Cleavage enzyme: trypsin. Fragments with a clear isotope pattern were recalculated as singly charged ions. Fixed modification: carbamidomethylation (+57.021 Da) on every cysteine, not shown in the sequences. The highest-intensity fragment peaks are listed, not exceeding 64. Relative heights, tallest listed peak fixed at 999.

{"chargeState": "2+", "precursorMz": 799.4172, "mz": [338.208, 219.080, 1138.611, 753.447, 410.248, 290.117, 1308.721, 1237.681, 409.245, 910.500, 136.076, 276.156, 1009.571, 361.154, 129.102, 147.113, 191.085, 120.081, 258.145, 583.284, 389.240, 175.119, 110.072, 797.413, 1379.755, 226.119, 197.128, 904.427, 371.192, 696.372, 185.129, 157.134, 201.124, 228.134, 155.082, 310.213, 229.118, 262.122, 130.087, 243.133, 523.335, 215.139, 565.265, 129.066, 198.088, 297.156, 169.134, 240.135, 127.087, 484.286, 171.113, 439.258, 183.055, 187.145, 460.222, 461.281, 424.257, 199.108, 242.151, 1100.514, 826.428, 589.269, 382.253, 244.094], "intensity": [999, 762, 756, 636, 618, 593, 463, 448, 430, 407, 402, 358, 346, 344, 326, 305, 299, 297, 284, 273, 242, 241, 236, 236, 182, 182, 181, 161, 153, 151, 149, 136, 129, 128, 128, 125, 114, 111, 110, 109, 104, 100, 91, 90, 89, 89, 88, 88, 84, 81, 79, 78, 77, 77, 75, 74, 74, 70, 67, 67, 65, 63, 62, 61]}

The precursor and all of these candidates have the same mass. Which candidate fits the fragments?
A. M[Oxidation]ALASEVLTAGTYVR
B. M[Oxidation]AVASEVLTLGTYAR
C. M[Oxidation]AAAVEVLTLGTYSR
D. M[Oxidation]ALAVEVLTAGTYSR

C fits best. Looking at matched b and y ions, we get 3 for A, 3 for B, 15 for C and 4 for D.

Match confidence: 0.99
Fragment assignments: 175.119 y1 | 583.284 y5 | 696.372 y6 | 797.413 y7 | 910.500 y8 | 1009.571 y9 | 1138.611 y10 | 1237.681 y11 | 1308.721 y12 | 1379.755 y13 | 219.080 b2 | 290.117 b3 | 361.154 b4 | 460.222 b5 | 589.269 b6 | 155.082 b2-CH4SO | 226.119 b3-CH4SO | 297.156 b4-CH4SO | 191.085 a2 | 262.122 a3 | 171.113 int AV | 187.145 int LT-CO | 197.128 int LT-H2O | 201.124 int VE-CO | 215.139 int LT | 229.118 int VE | 242.151 int AAV | 371.192 int AAVE | 136.076 Y immonium